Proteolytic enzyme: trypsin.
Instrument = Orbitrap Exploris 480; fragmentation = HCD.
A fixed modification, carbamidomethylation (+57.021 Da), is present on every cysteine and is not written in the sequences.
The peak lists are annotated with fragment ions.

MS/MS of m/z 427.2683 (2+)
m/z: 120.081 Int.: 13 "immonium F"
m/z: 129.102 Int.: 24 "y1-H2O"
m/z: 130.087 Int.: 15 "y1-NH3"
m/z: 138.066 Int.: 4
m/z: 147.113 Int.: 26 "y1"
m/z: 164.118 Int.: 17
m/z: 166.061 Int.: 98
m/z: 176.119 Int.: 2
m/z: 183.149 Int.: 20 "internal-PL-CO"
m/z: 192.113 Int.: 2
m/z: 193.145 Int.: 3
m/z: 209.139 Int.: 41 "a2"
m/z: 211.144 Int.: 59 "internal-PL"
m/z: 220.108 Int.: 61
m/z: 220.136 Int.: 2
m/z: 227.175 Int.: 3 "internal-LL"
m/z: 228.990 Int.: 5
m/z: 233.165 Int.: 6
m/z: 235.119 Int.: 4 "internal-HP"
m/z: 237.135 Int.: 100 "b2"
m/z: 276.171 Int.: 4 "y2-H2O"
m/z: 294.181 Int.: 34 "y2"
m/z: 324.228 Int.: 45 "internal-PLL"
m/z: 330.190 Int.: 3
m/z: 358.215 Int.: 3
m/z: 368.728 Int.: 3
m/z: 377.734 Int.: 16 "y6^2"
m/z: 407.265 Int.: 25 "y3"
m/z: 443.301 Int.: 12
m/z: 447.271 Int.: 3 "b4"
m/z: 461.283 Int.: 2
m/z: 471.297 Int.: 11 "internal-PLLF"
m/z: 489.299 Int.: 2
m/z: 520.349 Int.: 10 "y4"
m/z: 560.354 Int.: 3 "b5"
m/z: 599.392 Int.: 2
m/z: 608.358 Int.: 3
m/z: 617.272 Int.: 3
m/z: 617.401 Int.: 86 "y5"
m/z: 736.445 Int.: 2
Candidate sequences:
* VHPLLFK 0.99
Modifications: none; Elemental formula: C43H68N10O8; Monoisotopic mass: 852.5222 Da; Mass error: -0.1 ppm; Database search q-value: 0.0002; Observed mass: 852.522 Da; Order taken from the database: none